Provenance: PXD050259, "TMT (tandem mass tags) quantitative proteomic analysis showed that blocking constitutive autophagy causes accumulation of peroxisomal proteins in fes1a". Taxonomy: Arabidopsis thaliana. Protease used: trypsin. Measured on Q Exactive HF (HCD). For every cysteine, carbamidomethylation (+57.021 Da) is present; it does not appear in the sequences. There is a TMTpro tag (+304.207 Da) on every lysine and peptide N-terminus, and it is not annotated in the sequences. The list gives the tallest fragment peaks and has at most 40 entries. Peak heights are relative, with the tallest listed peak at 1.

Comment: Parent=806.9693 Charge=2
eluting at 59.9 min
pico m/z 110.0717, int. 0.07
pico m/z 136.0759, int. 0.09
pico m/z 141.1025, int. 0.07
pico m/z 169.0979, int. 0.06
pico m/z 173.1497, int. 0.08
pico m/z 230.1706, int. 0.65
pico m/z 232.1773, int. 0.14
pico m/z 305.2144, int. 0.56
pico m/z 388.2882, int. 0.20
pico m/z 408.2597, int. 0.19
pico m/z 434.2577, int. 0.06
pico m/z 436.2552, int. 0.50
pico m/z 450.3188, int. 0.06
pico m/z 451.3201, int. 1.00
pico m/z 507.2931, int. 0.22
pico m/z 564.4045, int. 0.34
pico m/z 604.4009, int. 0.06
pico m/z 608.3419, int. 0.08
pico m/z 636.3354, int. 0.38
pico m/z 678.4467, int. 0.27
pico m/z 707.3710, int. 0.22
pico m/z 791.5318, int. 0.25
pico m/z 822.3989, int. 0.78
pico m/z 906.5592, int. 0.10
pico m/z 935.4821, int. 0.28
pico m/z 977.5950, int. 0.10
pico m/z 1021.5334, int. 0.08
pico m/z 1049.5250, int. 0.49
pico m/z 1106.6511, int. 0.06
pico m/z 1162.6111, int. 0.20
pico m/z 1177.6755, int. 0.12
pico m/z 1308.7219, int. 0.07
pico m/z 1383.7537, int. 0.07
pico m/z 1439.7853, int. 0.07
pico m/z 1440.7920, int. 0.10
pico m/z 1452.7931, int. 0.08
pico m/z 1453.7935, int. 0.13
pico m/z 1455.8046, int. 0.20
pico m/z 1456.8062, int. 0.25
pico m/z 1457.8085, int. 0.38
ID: MAEADLNIK 0.99
Mods: only the fixed ones | Formula: C58[13C]14H123N13[15N]4O21S | Calculated mass: 1611.9151 Da | Order not fixed by the main ion series: none
What each peak is: 451.3201 [y1] | 564.4045 [y2] | 678.4467 [y3] | 791.5318 [y4] | 906.5592 [y5] | 977.5950 [y6] | 1177.6755 [y8] | 436.2552 [b1] | 507.2931 [b2] | 636.3354 [b3] | 707.3710 [b4] | 822.3989 [b5] | 935.4821 [b6] | 1049.5250 [b7] | 1162.6111 [b8] | 408.2597 [a1] | 608.3419 [a3] | 1021.5334 [a7] | 305.2144 [whole tag]